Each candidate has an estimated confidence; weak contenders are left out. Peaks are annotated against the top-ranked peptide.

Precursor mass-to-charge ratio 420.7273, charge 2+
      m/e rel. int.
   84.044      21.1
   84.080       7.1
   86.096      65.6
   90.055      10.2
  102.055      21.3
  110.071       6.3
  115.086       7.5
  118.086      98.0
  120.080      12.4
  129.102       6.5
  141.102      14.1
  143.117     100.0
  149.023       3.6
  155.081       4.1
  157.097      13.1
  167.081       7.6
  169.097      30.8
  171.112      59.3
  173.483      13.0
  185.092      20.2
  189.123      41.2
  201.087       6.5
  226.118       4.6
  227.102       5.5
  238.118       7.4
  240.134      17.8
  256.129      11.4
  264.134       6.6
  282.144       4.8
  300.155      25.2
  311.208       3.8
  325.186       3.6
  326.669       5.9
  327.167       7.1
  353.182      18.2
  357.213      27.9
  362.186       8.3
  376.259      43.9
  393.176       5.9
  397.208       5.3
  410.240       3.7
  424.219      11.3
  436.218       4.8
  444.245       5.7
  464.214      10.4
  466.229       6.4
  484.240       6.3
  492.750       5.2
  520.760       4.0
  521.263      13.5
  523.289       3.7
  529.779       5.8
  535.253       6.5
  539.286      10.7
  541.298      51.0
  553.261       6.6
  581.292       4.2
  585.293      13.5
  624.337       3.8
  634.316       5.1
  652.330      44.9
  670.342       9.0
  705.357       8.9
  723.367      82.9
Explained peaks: [(118.09, "y1 +V"), (189.12, "y2 +A"), (357.21, "y4 +PA"), (444.25, "y5 +S"), (541.30, "y6 +P"), (670.34, "y7 +E"), (171.11, "b2 +GL"), (300.16, "b3 +E"), (397.21, "b4 +P"), (484.24, "b5 +S"), (581.29, "b6 +P"), (652.33, "b7 +A"), (723.37, "b8 +A"), (523.29, "y6-H2O"), (282.14, "b3-H2O"), (466.23, "b5-H2O"), (634.32, "b7-H2O"), (705.36, "b8-H2O"), (143.12, "a2"), (624.34, "a7"), (141.10, "int PA-CO"), (157.10, "int PS-CO"), (167.08, "int PS-H2O"), (169.10, "int PA"), (185.09, "int PS"), (227.10, "int EP"), (238.12, "int SPA-H2O"), (240.13, "int PAA"), (256.13, "int SPA"), (327.17, "int SPAA"), (353.18, "int PSPA"), (424.22, "int PSPAA"), (84.04, "imm. E-H2O"), (86.10, "imm. L/I"), (102.06, "imm. E")]
Best hit: GLEPSPAAV 99%
Intensity explained: 78%
Cleavages seen: 7 of 8
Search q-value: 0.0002
Protein match: Disco-interacting protein 2 homolog B (DIP2B, Q9P265)

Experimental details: The sample was taken from Homo sapiens. The study characterises the HLA class I immunopeptidome of an Ewing sarcoma cell line expressing HLA-A*02:01 to find presented epitopes of the tumour-associated antigen LOXHD1. Cells were analysed before and after interferon gamma exposure, and the eluted peptides were fractionated into pools before LC-MS. Sample conditions: run type: fraction series; strain: SK-N-MC expressing HLA-A*02:01; material: cells; health: Ewing sarcoma; treatment: interferon gamma; dose: 100 IU/mL; time: 24 h; extract: HLA class I peptides (bb7.2 immunoprecipitation); fraction: 3. The spectra come from peptides that were not subjected to protease digestion. Instrument: Orbitrap Fusion; fragmentation: HCD.